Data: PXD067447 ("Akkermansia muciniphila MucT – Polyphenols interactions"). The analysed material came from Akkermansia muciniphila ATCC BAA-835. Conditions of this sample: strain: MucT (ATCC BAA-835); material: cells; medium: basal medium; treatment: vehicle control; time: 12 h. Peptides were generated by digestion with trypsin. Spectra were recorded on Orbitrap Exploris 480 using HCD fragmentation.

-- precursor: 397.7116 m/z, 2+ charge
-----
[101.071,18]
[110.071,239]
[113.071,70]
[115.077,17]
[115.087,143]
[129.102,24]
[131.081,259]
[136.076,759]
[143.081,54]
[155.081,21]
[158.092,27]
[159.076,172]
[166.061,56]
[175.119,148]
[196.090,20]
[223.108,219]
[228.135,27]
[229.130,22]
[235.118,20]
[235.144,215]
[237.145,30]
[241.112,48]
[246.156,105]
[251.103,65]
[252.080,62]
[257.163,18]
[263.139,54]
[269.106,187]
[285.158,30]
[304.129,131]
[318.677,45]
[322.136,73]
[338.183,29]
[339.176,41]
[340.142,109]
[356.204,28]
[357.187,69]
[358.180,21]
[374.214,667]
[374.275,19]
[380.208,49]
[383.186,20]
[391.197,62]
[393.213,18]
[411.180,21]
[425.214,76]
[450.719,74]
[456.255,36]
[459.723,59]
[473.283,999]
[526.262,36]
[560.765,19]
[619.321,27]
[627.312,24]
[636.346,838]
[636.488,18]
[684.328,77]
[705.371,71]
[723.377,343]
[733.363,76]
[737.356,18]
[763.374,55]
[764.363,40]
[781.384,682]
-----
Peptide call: ASYVQAR (almost certain, 99%)
Formula: C34H55N11O11 | Monoisotopic mass: 793.4083 Da | Mass error: +0.5 ppm | Backbone bonds with an ion: 6 of 6 | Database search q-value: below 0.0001
Peak labels: 101.071 (Imm-Q), 131.081 (a2), 136.076 (Imm-Y), 158.092 (y1-17), 159.076 (b2), 175.119 (y1), 223.108 (SY-28 internal), 228.135 (VQ internal), 229.130 (y2-17), 235.144 (YV-28 internal), 237.145 (y4^2+), 246.156 (y2), 251.103 (SY internal), 263.139 (YV internal), 304.129 (b3-18), 318.677 (y5^2+), 322.136 (b3), 356.204 (y3-18), 357.187 (y3-17), 374.214 (y3), 391.197 (YVQ internal), 456.255 (y4-17), 473.283 (y4), 619.321 (y5-17), 636.346 (y5), 705.371 (y6-18), 723.377 (y6)
Likely interfering peptide: AAMHPGTTSYR, 3+, precursor 397.86. Ions: 143.081 (b2), 338.183 (y2), 411.180 (b4), 425.214 (y3), 526.262 (y4), 627.312 (y5), 684.328 (y6), 781.384 (y7)